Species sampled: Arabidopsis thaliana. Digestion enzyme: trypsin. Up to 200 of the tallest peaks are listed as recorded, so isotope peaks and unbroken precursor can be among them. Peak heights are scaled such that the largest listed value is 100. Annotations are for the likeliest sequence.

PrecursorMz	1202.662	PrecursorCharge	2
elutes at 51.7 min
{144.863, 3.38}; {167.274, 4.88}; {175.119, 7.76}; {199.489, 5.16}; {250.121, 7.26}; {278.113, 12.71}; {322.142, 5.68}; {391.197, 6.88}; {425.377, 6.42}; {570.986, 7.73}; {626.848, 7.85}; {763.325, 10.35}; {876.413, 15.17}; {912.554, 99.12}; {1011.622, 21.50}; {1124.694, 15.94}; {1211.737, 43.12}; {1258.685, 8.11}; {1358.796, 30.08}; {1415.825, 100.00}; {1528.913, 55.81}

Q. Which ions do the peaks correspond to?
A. [(1415.83, "y(13)"), (912.55, "y(8)"), (1528.91, "y(14)"), (1211.74, "y(11)"), (1358.80, "y(12)"), (1011.62, "y(9)"), (1124.69, "y(10)"), (876.41, "b(7)"), (278.11, "b(2)"), (763.33, "b(6)"), (175.12, "y(1)"), (250.12, "a(2)"), (391.20, "b(3)")]

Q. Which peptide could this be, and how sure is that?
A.
1. NYLEDQLLGFSLVPLSEVIVR: 99%

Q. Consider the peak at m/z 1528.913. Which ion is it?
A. Identity of m/z 1528.913: y(14) - the last 14 residues (LGFSLVPLSEVIVR), charge 1+.